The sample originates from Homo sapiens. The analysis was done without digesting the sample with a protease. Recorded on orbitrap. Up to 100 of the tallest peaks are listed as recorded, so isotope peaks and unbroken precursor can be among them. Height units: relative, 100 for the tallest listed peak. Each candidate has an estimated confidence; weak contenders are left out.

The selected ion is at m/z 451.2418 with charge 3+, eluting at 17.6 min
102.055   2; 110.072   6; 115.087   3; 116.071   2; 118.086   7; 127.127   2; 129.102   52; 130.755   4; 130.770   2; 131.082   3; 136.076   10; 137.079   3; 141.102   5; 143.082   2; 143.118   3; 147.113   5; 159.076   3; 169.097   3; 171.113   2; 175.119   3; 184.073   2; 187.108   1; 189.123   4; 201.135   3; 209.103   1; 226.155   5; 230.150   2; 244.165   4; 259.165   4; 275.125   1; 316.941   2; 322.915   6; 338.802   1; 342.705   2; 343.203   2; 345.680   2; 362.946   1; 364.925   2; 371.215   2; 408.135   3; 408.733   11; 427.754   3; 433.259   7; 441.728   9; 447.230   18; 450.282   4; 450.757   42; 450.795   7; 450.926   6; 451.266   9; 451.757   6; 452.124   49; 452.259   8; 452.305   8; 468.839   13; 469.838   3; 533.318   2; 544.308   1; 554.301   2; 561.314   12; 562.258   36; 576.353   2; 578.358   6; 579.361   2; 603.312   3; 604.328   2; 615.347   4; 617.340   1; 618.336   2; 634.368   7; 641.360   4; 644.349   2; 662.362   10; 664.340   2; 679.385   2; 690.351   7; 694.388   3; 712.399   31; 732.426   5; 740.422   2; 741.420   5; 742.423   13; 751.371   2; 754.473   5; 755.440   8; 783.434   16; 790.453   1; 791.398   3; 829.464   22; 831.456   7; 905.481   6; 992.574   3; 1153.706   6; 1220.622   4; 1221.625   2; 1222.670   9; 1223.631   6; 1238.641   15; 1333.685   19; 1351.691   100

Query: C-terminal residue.
Arginine, written R.

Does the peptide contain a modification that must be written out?
No, nothing to report.

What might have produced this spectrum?
RLYQTKDGSQR - confident

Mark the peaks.
immonium Y at 136.076, immonium Y iso1 at 137.079, y1 at 175.119, y6^2 at 345.680, b3 at 433.259, y4 at 447.230, a4 at 533.318, b4 at 561.314, y5 at 562.258, a5 at 634.368, b5-H2O at 644.349, b5 at 662.362, y6 at 690.351, b6 at 790.453, y7 at 791.398, b7 at 905.481

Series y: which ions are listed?
y1, y4, y5, y6 and y7.

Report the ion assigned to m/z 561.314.
The ion b4 gives the peak at m/z 561.314; it corresponds to the first 4 residues (RLYQ), charge 1+.

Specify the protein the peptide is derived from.
Zinc finger protein 136 (ZNF136, P52737), residues 70 to 80.

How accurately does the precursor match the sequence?
Against the calculated m/z of 451.2407, the error is +2.3 ppm.